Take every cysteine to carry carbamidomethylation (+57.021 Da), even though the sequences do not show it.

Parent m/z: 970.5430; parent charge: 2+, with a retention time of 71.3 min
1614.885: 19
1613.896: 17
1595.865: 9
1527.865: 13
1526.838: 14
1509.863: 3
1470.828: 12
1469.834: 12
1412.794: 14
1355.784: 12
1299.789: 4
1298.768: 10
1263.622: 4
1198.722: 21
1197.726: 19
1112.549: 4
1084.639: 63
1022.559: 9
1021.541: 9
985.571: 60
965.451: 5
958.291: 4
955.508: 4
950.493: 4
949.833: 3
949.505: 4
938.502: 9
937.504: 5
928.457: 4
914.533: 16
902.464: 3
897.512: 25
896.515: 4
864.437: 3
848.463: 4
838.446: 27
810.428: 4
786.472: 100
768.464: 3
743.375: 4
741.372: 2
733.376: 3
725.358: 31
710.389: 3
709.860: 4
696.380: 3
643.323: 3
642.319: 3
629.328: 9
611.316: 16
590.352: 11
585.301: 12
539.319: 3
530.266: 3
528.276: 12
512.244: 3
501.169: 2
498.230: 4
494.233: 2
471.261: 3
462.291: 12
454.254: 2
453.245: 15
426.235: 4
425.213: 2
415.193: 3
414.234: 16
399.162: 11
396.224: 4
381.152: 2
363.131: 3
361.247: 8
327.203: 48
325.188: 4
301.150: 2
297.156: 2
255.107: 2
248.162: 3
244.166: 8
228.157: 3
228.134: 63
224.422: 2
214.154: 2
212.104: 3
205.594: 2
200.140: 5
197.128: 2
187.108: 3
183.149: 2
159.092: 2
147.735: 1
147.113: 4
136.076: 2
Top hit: (carb)-AIVSGGGGTIVAQPVQTLTK [0.99]
PTMs: carbamylation on the N-terminus; Cleavages seen: 17 of 19; Observed mass: 1939.071 Da
Peak identities: y1 (147.113), int VS (187.108), int PV (197.128), a2 (200.140), b2 (228.134), y2 (248.162), int AQP (297.156), int VSGG (301.150), int QPV (325.188), b3 (327.203), y3 (361.247), b4-18 (396.224), b4 (414.234), int PVQT (426.235), b5-18 (453.245), y4 (462.291), b5 (471.261), b6 (528.276), int PVQTL (539.319), b7 (585.301), y5 (590.352), b8 (642.319), b9-18 (725.358), b9 (743.375), y7-18 (768.464), y7 (786.472), b10-18 (838.446), y18-17^2 (848.463), y8-18 (896.515), y8-17 (897.512), y8 (914.533), b11-18 (937.504), b11 (955.508), y9 (985.571), y10 (1084.639), y11 (1197.726), y11 13C (1198.722), y12 (1298.768), y13 (1355.784), y14 (1412.794), y15 (1469.834), y15 13C (1470.828), y16 (1526.838), y17-18 (1595.865), y17 (1613.896)

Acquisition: Sample origin: Homo sapiens. Recorded for this sample: strain: U2OS; treatment: untreated; time: 0 h; extract: His10-SUMO-2 conjugate purification (denaturing). The proteins were cleaved with trypsin. Fragmentation by HCD.